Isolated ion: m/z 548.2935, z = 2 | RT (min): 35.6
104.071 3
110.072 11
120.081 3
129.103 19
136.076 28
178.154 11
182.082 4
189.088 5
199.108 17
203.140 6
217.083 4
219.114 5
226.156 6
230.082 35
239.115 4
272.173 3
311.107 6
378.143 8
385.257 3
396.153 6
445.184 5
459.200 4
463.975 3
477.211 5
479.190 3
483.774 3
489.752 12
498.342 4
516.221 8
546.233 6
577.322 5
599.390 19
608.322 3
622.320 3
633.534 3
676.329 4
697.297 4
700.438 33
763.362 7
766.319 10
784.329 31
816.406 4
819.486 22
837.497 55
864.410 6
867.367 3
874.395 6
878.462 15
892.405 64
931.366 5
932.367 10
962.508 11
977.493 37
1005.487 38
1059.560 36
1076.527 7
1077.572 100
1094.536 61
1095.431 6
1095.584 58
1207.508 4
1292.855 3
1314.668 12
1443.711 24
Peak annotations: y2 at 272.173, y3 at 385.257, y4 at 498.342, y5 at 599.390, y6 at 700.438, y7 at 837.497, y8++ at 483.774, b3 at 396.153, y7-H2O at 819.486, b3-H2O at 378.143, b4-H2O at 479.190, b8-H2O at 962.508, parent at 1095.584, imm H at 110.072
Putative peptide: EEHTTILRP [high]
Monoisotopic mass: 1094.5720 Da | Protein: Dual specificity protein phosphatase CDC14A (CDC14A, Q9UNH5) | Protein positions: 559-567 | Taxon: Homo sapiens | Precursor neutral mass: 1094.572 Da | Order not fixed by the main ion series: R8-P9
Likely co-fragmented peptide: YM(+15.99)SGYHTGY (2+, m/z 547.72): y1 at 182.082, b2 at 311.107, y4 at 477.211, y6 at 697.297, y7 at 784.329, y8 at 931.366

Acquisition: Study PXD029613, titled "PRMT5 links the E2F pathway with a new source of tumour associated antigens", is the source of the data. Organism of origin: Homo sapiens. Sample details: strain: HCT116; material: colon cancer cells. Note that the peptides were measured with no protease digestion. Instrument used: Orbitrap Fusion Lumos.